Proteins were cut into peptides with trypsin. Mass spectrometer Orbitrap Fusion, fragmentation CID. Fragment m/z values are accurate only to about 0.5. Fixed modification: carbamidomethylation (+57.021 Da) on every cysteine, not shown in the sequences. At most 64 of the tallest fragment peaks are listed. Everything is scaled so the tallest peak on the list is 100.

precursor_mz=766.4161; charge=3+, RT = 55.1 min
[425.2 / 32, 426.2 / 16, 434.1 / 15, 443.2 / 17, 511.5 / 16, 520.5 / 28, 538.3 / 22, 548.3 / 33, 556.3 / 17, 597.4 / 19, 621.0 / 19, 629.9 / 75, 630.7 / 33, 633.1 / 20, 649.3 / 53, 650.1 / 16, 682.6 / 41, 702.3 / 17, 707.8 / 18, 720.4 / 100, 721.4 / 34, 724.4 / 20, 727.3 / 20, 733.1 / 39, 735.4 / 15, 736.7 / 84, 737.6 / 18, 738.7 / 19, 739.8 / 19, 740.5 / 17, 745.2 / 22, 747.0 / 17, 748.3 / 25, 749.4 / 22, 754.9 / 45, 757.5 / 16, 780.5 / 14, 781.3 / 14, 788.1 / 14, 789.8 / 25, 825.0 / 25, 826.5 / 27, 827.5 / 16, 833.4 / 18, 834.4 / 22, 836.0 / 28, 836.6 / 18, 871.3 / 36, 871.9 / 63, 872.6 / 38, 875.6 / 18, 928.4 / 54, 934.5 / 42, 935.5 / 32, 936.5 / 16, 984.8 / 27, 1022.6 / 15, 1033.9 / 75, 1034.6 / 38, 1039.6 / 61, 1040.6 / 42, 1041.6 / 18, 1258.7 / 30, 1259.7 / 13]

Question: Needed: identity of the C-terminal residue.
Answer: It is arginine (R).

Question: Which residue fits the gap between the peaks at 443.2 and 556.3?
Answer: The observed gap, 113.1, agrees with the residue mass of leucine or isoleucine (L/I), 113.1.

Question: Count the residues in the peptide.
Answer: The peptide has 23 residues.

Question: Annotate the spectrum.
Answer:
434.1  y4
548.3  y5 +N
649.3  y6 +T
720.4  y7 +A
833.4  y8 +I
934.5  y9 +T
1258.7  y13
629.9  y13++
707.8  y14++ +R
736.7  y15++ +G
836.0  y17++ +QA
871.9  y18++ +A
928.4  y19++ +I
984.8  y20++ +I
443.2  b4
556.3  b5 +I
826.5  b8 +AQA
1039.6  b10 +GR
520.5  b10++
597.4  b12++ +PG
633.1  b13++ +A
682.6  b14++ +V
733.1  b15++ +T
789.8  b16++ +I
825.0  b17++ +A
875.6  b18++ +T
1033.9  b21++ +NMA
621.0  y13-H2O++
538.3  b5-H2O
1022.6  b10-NH3
780.5  b16-H2O++
721.4  y7 isotope
827.5  b8 isotope
935.5  y9 isotope
1040.6  b10 isotope
1259.7  y13 isotope

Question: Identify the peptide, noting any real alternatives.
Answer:
#1 EAEIIAQAGRPGAVTIATNMAGR (prob. 99%)

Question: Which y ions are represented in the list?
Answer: y4, y5, y6, y7, y8, y9, y13, y14, y15, y17, y18, y19 and y20.

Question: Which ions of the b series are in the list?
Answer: b4, b5, b8, b10, b12, b13, b14, b15, b16, b17, b18 and b21.

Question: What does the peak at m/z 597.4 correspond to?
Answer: The ion observed at m/z 597.4 is b12++. It represents the first 12 residues (EAEIIAQAGRPG), charge 2+.

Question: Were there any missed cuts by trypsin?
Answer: Count: 0.